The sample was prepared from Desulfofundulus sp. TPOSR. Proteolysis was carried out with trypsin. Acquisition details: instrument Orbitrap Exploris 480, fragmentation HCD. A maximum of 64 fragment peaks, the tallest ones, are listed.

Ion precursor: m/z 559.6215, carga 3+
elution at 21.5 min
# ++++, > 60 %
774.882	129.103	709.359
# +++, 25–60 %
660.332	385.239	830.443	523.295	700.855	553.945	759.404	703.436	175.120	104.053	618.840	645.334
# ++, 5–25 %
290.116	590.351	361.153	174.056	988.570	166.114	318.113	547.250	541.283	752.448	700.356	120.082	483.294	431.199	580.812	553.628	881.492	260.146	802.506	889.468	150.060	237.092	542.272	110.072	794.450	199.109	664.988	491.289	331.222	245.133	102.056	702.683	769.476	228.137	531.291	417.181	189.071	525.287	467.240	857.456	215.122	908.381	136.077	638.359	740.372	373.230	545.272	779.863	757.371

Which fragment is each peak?
175.120 y(1), 331.222 y(2), 166.114 y(2) 2+, 769.476 y(6), 385.239 y(6) 2+, 523.295 y(8) 2+, 580.812 y(9) 2+, 645.334 y(10) 2+, 709.359 y(11) 2+, 774.882 y(12) 2+, 260.146 b(2), 908.381 b(7), 752.448 y(6)-NH3, 881.492 y(7)-NH3, 700.356 y(11)-H2O 2+, 700.855 y(11)-NH3 2+, 553.628 precursor-H2O 3+, 553.945 precursor-NH3 3+, 102.056 Imm-E, 104.053 Imm-M, 120.082 Imm-F

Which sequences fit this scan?
KMQEDFEPVLERR 0.99
Probably co-isolated: MGEVIVVTSGK (2+), giving 189.071 b(2), 318.113 b(3), 417.181 b(4), 590.351 y(6), 703.436 y(7), 802.506 y(8), 988.570 y(10)